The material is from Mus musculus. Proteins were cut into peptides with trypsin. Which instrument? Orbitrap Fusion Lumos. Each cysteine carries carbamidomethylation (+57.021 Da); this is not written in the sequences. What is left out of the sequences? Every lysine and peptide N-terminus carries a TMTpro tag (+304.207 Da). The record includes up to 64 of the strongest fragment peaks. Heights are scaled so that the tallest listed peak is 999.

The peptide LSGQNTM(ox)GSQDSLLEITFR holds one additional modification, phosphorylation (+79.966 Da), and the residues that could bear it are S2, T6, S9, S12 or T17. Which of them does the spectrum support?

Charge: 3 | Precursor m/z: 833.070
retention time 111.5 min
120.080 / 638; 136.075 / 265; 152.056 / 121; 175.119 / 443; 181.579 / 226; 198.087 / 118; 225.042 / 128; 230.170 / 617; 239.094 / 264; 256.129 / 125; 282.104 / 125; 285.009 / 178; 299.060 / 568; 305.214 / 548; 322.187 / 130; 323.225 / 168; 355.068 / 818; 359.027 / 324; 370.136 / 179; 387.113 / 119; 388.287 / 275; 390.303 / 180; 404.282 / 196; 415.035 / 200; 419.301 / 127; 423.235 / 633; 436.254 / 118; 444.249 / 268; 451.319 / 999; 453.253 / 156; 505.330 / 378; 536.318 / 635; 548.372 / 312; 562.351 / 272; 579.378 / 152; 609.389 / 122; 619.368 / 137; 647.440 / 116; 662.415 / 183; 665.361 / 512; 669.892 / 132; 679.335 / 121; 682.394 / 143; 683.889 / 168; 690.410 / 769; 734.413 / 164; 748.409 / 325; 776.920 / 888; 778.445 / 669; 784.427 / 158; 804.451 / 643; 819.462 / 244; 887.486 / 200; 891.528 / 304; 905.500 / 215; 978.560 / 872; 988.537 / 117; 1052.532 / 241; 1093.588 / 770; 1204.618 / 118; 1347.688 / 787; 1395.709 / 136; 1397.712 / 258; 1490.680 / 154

Placement on S9 fits b6 at 905.500 and b7 at 1052.532; placement on T6 does not. Checked against y8 at 978.560 and y9 at 1093.588: S9 fits, no fit for S12. A modification at S9 accounts for b2 at 505.330, b4 at 690.410 and b5 at 804.451, whereas one at S2 does not. S9 is the modified position, so the peptide reads LSGQNTM(ox)GS(ph)QDSLLEITFR.

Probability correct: 99%
Marked peaks:
120.08,F immonium
175.12,y1
305.21,whole tag
322.19,y2
390.30,a1
423.24,y3
505.33,b2
536.32,y4
562.35,b3
662.42,a4
665.36,y5
690.41,b4
778.45,y6
804.45,b5
887.49,b6-H2O
891.53,y7
905.50,b6
978.56,y8
988.54,b7-CH4SO
1052.53,b7
1093.59,y9
1204.62,y10-NH3
1347.69,y12-H3PO4